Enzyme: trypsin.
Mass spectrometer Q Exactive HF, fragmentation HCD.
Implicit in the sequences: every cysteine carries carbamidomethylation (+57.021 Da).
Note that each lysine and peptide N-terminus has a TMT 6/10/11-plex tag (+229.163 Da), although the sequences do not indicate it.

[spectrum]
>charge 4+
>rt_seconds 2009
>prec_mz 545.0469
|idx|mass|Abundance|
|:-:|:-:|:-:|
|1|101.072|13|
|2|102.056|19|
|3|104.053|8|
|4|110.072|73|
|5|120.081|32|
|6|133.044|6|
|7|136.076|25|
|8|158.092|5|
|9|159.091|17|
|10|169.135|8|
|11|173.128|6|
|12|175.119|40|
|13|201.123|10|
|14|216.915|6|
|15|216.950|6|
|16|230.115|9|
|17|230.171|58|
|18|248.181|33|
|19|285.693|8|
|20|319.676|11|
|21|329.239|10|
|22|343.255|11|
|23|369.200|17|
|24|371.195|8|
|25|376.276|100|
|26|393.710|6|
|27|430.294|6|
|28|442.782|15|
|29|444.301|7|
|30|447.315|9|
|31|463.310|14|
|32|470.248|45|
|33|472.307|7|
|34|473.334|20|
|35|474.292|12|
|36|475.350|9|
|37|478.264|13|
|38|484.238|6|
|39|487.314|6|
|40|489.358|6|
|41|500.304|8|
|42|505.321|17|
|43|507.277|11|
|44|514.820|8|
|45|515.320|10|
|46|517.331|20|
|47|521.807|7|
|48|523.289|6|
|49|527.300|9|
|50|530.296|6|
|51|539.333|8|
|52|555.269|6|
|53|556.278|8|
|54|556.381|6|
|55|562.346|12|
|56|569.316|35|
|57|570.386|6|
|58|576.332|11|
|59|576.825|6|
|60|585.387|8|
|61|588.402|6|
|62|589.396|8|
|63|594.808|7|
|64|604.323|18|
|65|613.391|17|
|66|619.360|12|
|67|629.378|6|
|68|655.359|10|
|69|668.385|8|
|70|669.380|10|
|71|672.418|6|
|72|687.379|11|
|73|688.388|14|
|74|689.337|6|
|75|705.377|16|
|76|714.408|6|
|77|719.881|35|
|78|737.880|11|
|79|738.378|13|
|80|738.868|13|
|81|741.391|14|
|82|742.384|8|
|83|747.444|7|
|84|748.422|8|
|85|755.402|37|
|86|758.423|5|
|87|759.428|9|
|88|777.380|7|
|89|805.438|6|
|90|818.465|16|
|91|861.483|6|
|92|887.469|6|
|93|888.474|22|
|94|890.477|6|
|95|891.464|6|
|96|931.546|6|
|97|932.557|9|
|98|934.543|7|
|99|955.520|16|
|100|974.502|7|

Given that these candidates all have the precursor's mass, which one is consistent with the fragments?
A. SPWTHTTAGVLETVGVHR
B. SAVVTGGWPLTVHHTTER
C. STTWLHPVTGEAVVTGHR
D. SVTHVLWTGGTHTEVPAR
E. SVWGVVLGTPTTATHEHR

Best fit: C
Matched b and y ions stand at 5 for A, 2 for B, 12 for C, 1 for D and 1 for E.

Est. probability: 99%
Ions assigned:
| m/z | ion |
|---|---|
| 110.072 | immonium H |
| 230.171 | cleaved tag |
| 470.248 | y4 |
| 175.119 | y1 |
| 755.402 | b12++ |
| 719.881 | b11++ |
| 569.316 | y5 |
| 102.056 | immonium E |
| 369.200 | y3 |
| 159.091 | immonium W |
| 705.377 | b4 |
| 818.465 | b5 |
| 955.520 | b6 |
| 478.264 | b6++ |
| 655.359 | b10++ |
| 668.385 | y6 |
| 484.238 | int PVTGE |
| 158.092 | y1-NH3 |